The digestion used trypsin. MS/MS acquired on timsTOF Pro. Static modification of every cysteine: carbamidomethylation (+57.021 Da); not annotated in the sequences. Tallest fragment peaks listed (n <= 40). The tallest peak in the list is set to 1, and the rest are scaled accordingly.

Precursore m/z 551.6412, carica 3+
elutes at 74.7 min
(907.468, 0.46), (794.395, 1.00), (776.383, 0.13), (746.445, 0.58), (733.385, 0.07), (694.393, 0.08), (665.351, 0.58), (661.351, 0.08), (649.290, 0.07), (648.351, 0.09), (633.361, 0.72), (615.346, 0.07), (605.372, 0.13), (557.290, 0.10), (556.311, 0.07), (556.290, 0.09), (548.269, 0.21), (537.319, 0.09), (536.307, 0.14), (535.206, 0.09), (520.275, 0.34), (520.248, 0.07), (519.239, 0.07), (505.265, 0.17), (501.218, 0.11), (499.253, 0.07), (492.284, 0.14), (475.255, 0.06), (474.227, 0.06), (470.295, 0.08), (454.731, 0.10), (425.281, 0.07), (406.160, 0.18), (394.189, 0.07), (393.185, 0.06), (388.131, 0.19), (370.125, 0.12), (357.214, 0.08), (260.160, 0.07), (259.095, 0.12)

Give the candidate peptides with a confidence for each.
IKDYLLLEEEFIK
ID confidence: secure

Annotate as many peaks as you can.
794.395 y6, 633.361 b5, 665.351 y5, 746.445 b6, 907.468 y7, 520.275 b4, 406.160 int(EEF), 505.265 int(DYLL), 492.284 a4, 536.307 y4, 776.383 y6-H2O, 259.095 int(EE), 501.218 int(LEEE), 535.206 int(EEEF), 357.214 b3, 615.346 b5-H2O

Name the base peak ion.
The annotation at m/z 794.395 is y6, which stands for the last 6 residues (EEEFIK), charge 1+.

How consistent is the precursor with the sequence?
The m/z calculates to 551.6430, so the error is -3.3 ppm.

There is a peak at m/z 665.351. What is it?
Ion y5 is the peak at m/z 665.351: the last 5 residues (EEFIK), charge 1+.

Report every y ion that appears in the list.
y4, y5, y6 and y7.